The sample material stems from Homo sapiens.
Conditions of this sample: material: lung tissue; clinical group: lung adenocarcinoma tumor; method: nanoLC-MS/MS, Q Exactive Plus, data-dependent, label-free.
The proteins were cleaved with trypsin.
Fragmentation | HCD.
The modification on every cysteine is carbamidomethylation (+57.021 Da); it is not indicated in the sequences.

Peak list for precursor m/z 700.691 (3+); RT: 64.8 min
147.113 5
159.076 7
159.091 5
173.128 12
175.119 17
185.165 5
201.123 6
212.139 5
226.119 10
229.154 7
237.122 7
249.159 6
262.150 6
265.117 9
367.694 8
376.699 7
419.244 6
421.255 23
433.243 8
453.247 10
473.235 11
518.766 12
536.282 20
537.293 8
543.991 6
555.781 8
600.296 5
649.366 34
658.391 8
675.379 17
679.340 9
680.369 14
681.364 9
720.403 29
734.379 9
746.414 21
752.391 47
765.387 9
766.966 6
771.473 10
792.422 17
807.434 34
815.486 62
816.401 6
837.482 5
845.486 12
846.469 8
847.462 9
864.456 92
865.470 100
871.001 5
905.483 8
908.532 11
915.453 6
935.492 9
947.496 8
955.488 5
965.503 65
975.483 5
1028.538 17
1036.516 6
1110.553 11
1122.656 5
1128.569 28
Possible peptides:
1. [+43.0058]-M[+15.9949]KPLDGSALYTGSALDFVR | good
Elemental formula: C92H146N24O30S; Protein's organism: Homo sapiens; Neutral mass: 2099.051 Da
Fragment assignments:
175.119,y1+
421.255,y3+
536.282,y4+
555.781,y10-H2O++
649.366,y5+
720.403,y6+
807.434,y7+
864.456,y8+
947.496,y9-H2O+
965.503,y9+
1110.553,y10-H2O+
1128.569,y10+
Probable second peptide in the scan: NTKEPPLSLTIHLTSPVVR [z=3] - b4+ 473.235, y6+ 658.391, y7+ 771.473, y8+ 908.532, y10+ 1122.656